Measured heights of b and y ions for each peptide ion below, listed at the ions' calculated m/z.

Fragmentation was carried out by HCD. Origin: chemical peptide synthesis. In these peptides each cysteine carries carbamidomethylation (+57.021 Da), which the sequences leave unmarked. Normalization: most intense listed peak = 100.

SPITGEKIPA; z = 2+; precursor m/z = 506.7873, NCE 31
- Mz=185.0921 h=27 id=b2
- Mz=187.1077 h=100 id=y2
- Mz=298.1761 h=10 id=b3
- Mz=300.1918 h=4 id=y3
- Mz=399.2238 h=8 id=b4
- Mz=456.2453 h=2 id=b5
- Mz=463.2713 h=8 id=y9²⁺
- Mz=585.2878 h=11 id=b6
- Mz=614.3508 h=7 id=y6
- Mz=713.3828 h=18 id=b7
- Mz=715.3985 h=16 id=y7
- Mz=826.4669 h=35 id=b8
- Mz=828.4825 h=7 id=y8

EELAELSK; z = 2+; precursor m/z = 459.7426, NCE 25
- Mz=147.1128 h=8 id=y1
- Mz=234.1448 h=27 id=y2
- Mz=259.0925 h=16 id=b2
- Mz=274.1579 h=1 id=y5²⁺
- Mz=330.7000 h=38 id=y6²⁺
- Mz=347.2289 h=36 id=y3
- Mz=372.1765 h=2 id=b3
- Mz=476.2715 h=59 id=y4
- Mz=547.3086 h=100 id=y5
- Mz=660.3926 h=65 id=y6
- Mz=789.4352 h=4 id=y7

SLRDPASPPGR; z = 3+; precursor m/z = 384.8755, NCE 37
- Mz=165.1002 h=3 id=y3²⁺
- Mz=175.1190 h=38 id=y1
- Mz=179.1159 h=1 id=b3²⁺
- Mz=201.1234 h=6 id=b2
- Mz=213.6266 h=16 id=y4²⁺
- Mz=232.1404 h=7 id=y2
- Mz=236.6293 h=23 id=b4²⁺
- Mz=285.1557 h=7 id=b5²⁺
- Mz=320.6743 h=1 id=b6²⁺
- Mz=329.1932 h=100 id=y3
- Mz=341.1876 h=1 id=y7²⁺
- Mz=357.2245 h=16 id=b3
- Mz=426.2459 h=62 id=y4
- Mz=472.2514 h=65 id=b4
- Mz=513.2780 h=32 id=y5
- Mz=569.3042 h=17 id=b5
- Mz=584.3151 h=2 id=y6
- Mz=640.3413 h=17 id=b6
- Mz=681.3679 h=3 id=y7
- Mz=727.3734 h=4 id=b7

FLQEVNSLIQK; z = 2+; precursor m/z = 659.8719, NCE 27
- Mz=147.1128 h=20 id=y1
- Mz=261.1598 h=48 id=b2
- Mz=275.1714 h=24 id=y2
- Mz=388.2554 h=18 id=y3
- Mz=389.2183 h=23 id=b3
- Mz=501.3395 h=9 id=y4
- Mz=518.2609 h=17 id=b4
- Mz=529.7957 h=48 id=y9²⁺
- Mz=586.3377 h=27 id=y10²⁺
- Mz=588.3715 h=16 id=y5
- Mz=617.3293 h=12 id=b5
- Mz=702.4145 h=67 id=y6
- Mz=801.4828 h=52 id=y7
- Mz=930.5255 h=94 id=y8
- Mz=1058.5841 h=100 id=y9

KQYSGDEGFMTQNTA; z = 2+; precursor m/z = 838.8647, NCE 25
- Mz=191.1026 h=23 id=y2
- Mz=257.1608 h=14 id=b2
- Mz=305.1456 h=20 id=y3
- Mz=420.2242 h=28 id=b3
- Mz=433.2041 h=22 id=y4
- Mz=507.2562 h=15 id=b4
- Mz=534.2518 h=25 id=y5
- Mz=622.7662 h=23 id=b11²⁺
- Mz=679.3046 h=26 id=b6
- Mz=743.8170 h=49 id=b13²⁺
- Mz=794.3408 h=100 id=b14²⁺
- Mz=808.3472 h=38 id=b7
- Mz=1012.4371 h=55 id=b9
- Mz=1143.4775 h=83 id=b10
- Mz=1244.5253 h=34 id=b11
- Mz=1372.5837 h=22 id=b12

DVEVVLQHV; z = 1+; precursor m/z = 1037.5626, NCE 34
- Mz=118.0863 h=1 id=y1
- Mz=215.1026 h=26 id=b2
- Mz=255.1452 h=82 id=y2
- Mz=344.1452 h=82 id=b3
- Mz=383.2037 h=11 id=y3
- Mz=443.2137 h=100 id=b4
- Mz=496.2878 h=22 id=y4
- Mz=542.2820 h=51 id=b5
- Mz=595.3562 h=10 id=y5
- Mz=655.3661 h=11 id=b6
- Mz=694.4246 h=2 id=y6
- Mz=783.4247 h=3 id=b7
- Mz=823.4672 h=2 id=y7
- Mz=920.4836 h=11 id=b8
- Mz=922.5356 h=2 id=y8

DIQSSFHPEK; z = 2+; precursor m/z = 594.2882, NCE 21
- Mz=147.1128 h=7 id=y1
- Mz=229.1183 h=37 id=b2
- Mz=357.1768 h=33 id=b3
- Mz=373.2082 h=70 id=y3
- Mz=444.2089 h=6 id=b4
- Mz=480.2327 h=99 id=y8²⁺
- Mz=510.2671 h=9 id=y4
- Mz=536.7747 h=14 id=y9²⁺
- Mz=657.3355 h=24 id=y5
- Mz=744.3675 h=32 id=y6
- Mz=815.3682 h=55 id=b7
- Mz=831.3995 h=100 id=y7
- Mz=959.4581 h=64 id=y8
- Mz=1041.4636 h=9 id=b9

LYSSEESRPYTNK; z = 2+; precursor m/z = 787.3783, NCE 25
- Mz=147.1128 h=17 id=y1
- Mz=261.1557 h=19 id=y2
- Mz=277.1547 h=40 id=b2
- Mz=362.2034 h=10 id=y3
- Mz=364.1867 h=17 id=b3
- Mz=605.7886 h=25 id=y10²⁺
- Mz=622.3195 h=34 id=y5
- Mz=649.3046 h=100 id=y11²⁺
- Mz=730.8362 h=42 id=y12²⁺
- Mz=865.4526 h=22 id=y7
- Mz=952.4371 h=29 id=b8
- Mz=994.4952 h=26 id=y8
- Mz=1123.5378 h=17 id=y9
- Mz=1210.5698 h=27 id=y10
- Mz=1212.5531 h=12 id=b10
- Mz=1297.6019 h=72 id=y11
- Mz=1313.6008 h=11 id=b11
- Mz=1427.6438 h=21 id=b12
- Mz=1460.6652 h=8 id=y12

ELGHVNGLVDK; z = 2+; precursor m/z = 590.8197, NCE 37
- Mz=147.1128 h=62 id=y1
- Mz=243.1339 h=6 id=b2
- Mz=262.1397 h=100 id=y2
- Mz=354.1772 h=2 id=b7²⁺
- Mz=361.2082 h=34 id=y3
- Mz=437.2143 h=29 id=b4
- Mz=441.2456 h=27 id=y8²⁺
- Mz=469.7563 h=26 id=y9²⁺
- Mz=474.2922 h=4 id=y4
- Mz=526.2984 h=7 id=y10²⁺
- Mz=531.3137 h=17 id=y5
- Mz=536.2827 h=15 id=b5
- Mz=645.3566 h=46 id=y6
- Mz=650.3256 h=5 id=b6
- Mz=707.3471 h=25 id=b7
- Mz=744.4250 h=49 id=y7
- Mz=820.4312 h=22 id=b8
- Mz=881.4839 h=6 id=y8
- Mz=919.4996 h=3 id=b9
- Mz=938.5054 h=22 id=y9
- Mz=1034.5265 h=3 id=b10

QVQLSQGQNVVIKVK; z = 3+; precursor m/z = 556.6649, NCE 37
- Mz=147.1128 h=47 id=y1
- Mz=228.1343 h=36 id=b2
- Mz=246.1812 h=51 id=y2
- Mz=356.1928 h=23 id=b3
- Mz=374.2762 h=82 id=y3
- Mz=469.2769 h=10 id=b4
- Mz=487.3603 h=67 id=y4
- Mz=556.3090 h=31 id=b5
- Mz=556.8430 h=4 id=y10²⁺
- Mz=586.4286 h=100 id=y5
- Mz=600.3589 h=21 id=y11²⁺
- Mz=685.4971 h=29 id=y6
- Mz=799.5400 h=42 id=y7
- Mz=927.5986 h=9 id=y8
- Mz=984.6201 h=45 id=y9
- Mz=1199.7107 h=14 id=y11

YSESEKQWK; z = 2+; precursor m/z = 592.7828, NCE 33
- Mz=147.1128 h=75 id=y1
- Mz=251.1026 h=43 id=b2
- Mz=333.1921 h=46 id=y2
- Mz=403.2138 h=18 id=y6²⁺
- Mz=461.2507 h=32 id=y3
- Mz=467.7351 h=29 id=y7²⁺
- Mz=511.2511 h=100 id=y8²⁺
- Mz=589.3456 h=43 id=y4
- Mz=718.3882 h=21 id=y5
- Mz=805.4203 h=100 id=y6
- Mz=852.3734 h=18 id=b7
- Mz=934.4629 h=75 id=y7
- Mz=1021.4949 h=100 id=y8

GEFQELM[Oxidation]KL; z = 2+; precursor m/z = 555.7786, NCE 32
- Mz=132.1019 h=11 id=y1
- Mz=187.0713 h=97 id=b2
- Mz=260.1969 h=100 id=y2
- Mz=334.1397 h=21 id=b3
- Mz=407.2323 h=69 id=y3
- Mz=462.1983 h=6 id=b4
- Mz=462.7466 h=19 id=y7²⁺
- Mz=520.3163 h=52 id=y4
- Mz=591.2409 h=9 id=b5
- Mz=649.3589 h=98 id=y5
- Mz=704.3250 h=6 id=b6
- Mz=777.4175 h=43 id=y6
- Mz=851.3604 h=4 id=b7
- Mz=924.4859 h=46 id=y7
- Mz=979.4553 h=1 id=b8

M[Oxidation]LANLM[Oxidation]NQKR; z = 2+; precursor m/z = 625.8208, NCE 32
- Mz=175.1190 h=65 id=y1
- Mz=261.1267 h=90 id=b2
- Mz=303.2139 h=13 id=y2
- Mz=332.1638 h=54 id=b3
- Mz=403.2211 h=5 id=y6²⁺
- Mz=431.2725 h=12 id=y3
- Mz=446.2068 h=12 id=b4
- Mz=460.2426 h=15 id=y7²⁺
- Mz=495.7611 h=49 id=y8²⁺
- Mz=545.3154 h=29 id=y4
- Mz=559.2908 h=14 id=b5
- Mz=692.3508 h=40 id=y5
- Mz=805.4349 h=30 id=y6
- Mz=919.4778 h=78 id=y7
- Mz=990.5150 h=100 id=y8
- Mz=1103.5990 h=10 id=y9

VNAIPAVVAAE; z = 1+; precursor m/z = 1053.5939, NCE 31
- Mz=148.0604 h=1 id=y1
- Mz=214.1186 h=23 id=b2
- Mz=219.0975 h=5 id=y2
- Mz=285.1557 h=100 id=b3
- Mz=290.1347 h=3 id=y3
- Mz=389.2031 h=8 id=y4
- Mz=398.2398 h=24 id=b4
- Mz=488.2715 h=2 id=y5
- Mz=495.2926 h=2 id=b5
- Mz=566.3297 h=9 id=b6
- Mz=656.3614 h=51 id=y7
- Mz=665.3981 h=12 id=b7
- Mz=764.4665 h=4 id=b8
- Mz=835.5036 h=3 id=b9
- Mz=906.5407 h=1 id=b10